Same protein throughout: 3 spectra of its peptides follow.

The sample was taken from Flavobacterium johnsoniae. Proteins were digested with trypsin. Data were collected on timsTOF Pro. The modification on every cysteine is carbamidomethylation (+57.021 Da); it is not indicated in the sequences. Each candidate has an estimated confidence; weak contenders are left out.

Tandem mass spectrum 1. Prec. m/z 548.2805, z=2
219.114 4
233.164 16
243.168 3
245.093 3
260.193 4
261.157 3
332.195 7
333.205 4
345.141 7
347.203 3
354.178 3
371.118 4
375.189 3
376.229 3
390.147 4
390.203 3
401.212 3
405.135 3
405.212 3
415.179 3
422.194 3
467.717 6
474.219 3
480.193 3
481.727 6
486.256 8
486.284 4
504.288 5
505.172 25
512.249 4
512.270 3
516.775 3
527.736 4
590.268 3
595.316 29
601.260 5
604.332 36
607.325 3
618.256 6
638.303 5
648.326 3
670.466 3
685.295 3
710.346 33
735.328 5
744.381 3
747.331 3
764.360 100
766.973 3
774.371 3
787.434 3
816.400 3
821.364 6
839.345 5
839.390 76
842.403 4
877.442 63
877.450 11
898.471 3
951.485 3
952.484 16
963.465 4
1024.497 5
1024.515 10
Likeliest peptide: AFICTQDLK
Certainty: 0.99
Close rivals: n/a
Peak labels: b(2) 219.114 | y(2)-NH3 243.168 | y(2) 260.193 | b(3) 332.195 | TQD internal 345.141 | CTQ internal 390.147 | b(4)-H2O 474.219 | y(4)-NH3 486.256 | CTQD internal 505.172 | y(5) 604.332 | y(6)-NH3 747.331 | y(6) 764.360 | y(7) 877.442 | y(8) 1024.515

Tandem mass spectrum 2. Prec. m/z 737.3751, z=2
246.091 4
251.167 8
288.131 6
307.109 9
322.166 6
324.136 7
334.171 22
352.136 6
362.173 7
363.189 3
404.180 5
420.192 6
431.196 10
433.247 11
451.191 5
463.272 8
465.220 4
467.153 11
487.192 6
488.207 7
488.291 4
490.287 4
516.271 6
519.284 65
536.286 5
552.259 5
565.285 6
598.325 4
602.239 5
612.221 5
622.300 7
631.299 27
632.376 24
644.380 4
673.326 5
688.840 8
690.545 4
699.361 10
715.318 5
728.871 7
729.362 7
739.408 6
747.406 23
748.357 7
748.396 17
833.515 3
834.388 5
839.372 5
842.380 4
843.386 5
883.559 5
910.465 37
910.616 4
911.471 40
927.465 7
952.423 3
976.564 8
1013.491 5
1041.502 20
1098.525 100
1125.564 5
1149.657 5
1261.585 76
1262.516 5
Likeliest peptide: VLYGMYDLGVTSR
Certainty: 0.99
Close rivals: n/a
Peak labels: YGM internal 352.136 | b(4) 433.247 | LYGM internal 465.220 | y(5) 519.284 | y(11)-H2O++ 622.300 | y(11)++ 631.299 | y(6) 632.376 | parent-NH3++ 728.871 | y(7) 747.406 | b(7) 842.380 | y(8) 910.465 | y(8) M+1 911.471 | y(9) 1041.502 | y(10) 1098.525 | y(11) 1261.585

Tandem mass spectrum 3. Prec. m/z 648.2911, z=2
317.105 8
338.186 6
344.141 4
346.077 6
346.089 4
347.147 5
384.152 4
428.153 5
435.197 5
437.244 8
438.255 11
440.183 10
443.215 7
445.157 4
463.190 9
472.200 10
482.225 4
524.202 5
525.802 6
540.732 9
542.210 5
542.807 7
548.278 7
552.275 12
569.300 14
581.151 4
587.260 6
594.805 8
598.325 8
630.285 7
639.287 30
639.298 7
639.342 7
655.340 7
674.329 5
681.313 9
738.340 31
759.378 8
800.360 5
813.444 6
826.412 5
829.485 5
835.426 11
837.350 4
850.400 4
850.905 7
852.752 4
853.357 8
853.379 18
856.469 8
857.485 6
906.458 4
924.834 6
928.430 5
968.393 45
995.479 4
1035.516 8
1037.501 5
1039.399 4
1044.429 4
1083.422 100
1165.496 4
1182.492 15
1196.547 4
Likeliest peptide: LVDDDGEDVYR
Certainty: 0.99
Close rivals: n/a
Peak labels: y(2) 338.186 | DDD internal 346.089 | y(3) 437.244 | b(4) 443.215 | VDDD internal 445.157 | y(9)++ 542.210 | y(4) 552.275 | parent-H2O++ 639.287 | y(5) 681.313 | y(6) 738.340 | y(7) 853.379 | y(8) 968.393 | y(9) 1083.422 | y(10) 1182.492

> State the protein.
DNA gyrase subunit A (gyrA, A0A1J7BSC7).

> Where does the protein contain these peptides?
VLYGMYDLGVTSR (47-59), AFICTQDLK (596-604), LVDDDGEDVYR (731-741).

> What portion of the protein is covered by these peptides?
A total of 33 of 880 residues (4%).